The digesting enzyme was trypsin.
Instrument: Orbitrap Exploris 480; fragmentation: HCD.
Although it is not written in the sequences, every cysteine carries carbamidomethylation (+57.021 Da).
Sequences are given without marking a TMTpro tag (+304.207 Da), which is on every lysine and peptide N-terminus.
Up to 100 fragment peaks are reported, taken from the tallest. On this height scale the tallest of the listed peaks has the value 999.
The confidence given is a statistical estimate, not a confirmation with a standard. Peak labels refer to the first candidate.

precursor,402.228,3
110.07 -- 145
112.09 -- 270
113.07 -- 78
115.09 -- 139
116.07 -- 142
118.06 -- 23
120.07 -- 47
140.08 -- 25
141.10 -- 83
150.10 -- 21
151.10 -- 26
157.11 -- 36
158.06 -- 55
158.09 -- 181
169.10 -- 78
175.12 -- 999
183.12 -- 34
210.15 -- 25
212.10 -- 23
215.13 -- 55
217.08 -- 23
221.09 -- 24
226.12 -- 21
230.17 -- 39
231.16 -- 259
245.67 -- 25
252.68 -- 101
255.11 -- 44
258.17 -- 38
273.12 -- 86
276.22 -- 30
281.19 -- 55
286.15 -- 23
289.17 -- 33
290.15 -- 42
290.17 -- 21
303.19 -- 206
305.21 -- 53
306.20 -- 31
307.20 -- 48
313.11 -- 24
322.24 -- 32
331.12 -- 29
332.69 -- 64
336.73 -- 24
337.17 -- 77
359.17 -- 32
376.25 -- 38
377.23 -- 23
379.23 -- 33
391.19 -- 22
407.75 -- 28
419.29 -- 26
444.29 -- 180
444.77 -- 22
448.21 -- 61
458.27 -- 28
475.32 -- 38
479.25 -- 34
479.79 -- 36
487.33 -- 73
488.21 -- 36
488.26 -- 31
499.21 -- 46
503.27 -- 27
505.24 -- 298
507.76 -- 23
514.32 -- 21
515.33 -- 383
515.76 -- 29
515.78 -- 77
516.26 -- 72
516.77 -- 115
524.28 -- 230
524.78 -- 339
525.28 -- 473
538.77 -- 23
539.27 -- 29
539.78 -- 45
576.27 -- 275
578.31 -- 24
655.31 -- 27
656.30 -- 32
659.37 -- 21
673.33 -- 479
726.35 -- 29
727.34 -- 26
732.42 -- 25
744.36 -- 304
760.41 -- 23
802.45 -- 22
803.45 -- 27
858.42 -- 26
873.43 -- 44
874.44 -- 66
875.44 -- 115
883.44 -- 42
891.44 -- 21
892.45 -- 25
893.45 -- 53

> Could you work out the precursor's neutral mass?
1203.662 Da, obtained as 3 × (m/z − 1.00728).

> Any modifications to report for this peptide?
None.

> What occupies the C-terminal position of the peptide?
That is arginine (R).

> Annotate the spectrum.
y1 +R = 175.12; y2 +D = 290.15; y3 +T = 391.19; y4 +G = 448.21; y5 +G = 505.24; y6 +A = 576.27; y7 +P = 673.33; y7^2 = 337.17; y8 +A = 744.36; b1^2 +R = 231.16; b5^2 = 379.23; b6^2 +G = 407.75; b7^2 +T = 458.27; b8^2 +D = 515.78; y1-18 = 157.11; y1-17 = 158.09; y2-17 = 273.12; y5-17 = 488.21; y7-18 = 655.31; y7-17 = 656.30; y8-18 = 726.35; y8-17 = 727.34; b2-17 = 515.33; b2-17^2 = 258.17; b3-18^2 = 306.20; int AP-28 = 141.10; int AP = 169.10; int TD = 217.08; int PAG = 226.12; int GGTD = 331.12; int PAGGTD = 499.21; imm. R-17 = 112.09; tag ion = 305.21

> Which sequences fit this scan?
RAPAGGTDR 99%

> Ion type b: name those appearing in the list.
b1, b5, b6, b7 and b8.